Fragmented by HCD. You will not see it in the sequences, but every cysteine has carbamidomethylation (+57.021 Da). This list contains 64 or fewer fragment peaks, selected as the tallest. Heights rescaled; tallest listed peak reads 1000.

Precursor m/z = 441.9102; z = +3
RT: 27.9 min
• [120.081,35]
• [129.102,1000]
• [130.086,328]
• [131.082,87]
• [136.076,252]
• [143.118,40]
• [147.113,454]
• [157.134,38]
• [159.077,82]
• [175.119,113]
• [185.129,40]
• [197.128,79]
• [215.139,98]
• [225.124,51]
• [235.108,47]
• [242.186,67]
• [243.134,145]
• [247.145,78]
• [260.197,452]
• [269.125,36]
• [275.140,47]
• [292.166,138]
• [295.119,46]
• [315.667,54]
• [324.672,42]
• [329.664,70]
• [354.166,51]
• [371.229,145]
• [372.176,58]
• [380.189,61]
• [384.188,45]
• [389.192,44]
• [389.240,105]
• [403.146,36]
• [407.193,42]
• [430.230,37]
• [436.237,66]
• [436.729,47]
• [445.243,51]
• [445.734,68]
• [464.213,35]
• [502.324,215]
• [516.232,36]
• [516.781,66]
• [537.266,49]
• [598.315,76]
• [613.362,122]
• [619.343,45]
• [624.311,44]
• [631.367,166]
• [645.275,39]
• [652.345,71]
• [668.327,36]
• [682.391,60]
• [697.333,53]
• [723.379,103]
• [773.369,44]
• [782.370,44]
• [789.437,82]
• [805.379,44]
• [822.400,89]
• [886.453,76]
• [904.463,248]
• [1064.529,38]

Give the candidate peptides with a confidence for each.
KYKDGTELELK
How sure: firm, 99%

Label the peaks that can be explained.
129.102 (y1-H2O) | 130.086 (y1-NH3) | 131.082 (int. GT-CO) | 136.076 (Y immonium) | 147.113 (y1) | 159.077 (int. GT) | 215.139 (int. EL-CO) | 225.124 (int. EL-H2O) | 242.186 (y2-H2O) | 243.134 (int. EL) | 260.197 (y2) | 275.140 (b2-NH3) | 292.166 (b2) | 354.166 (int. ELE-H2O) | 371.229 (y3-H2O) | 372.176 (int. ELE) | 389.240 (y3) | 403.146 (int. DGTE) | 407.193 (int. YKD) | 436.237 (prec-NH3 3+) | 464.213 (int. YKDG) | 502.324 (y4) | 516.781 (y9 2+) | 598.315 (y10 2+) | 613.362 (y5-H2O) | 631.367 (y5) | 789.437 (y7) | 805.379 (b7-NH3) | 822.400 (b7) | 886.453 (y8-H2O) | 904.463 (y8) | 1064.529 (b9)

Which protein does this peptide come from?
Delta(14)-sterol reductase LBR (LBR, Q14739), residues 40 to 50.

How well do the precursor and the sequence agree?
Error in ppm: +0.4 (calculated m/z 441.9100).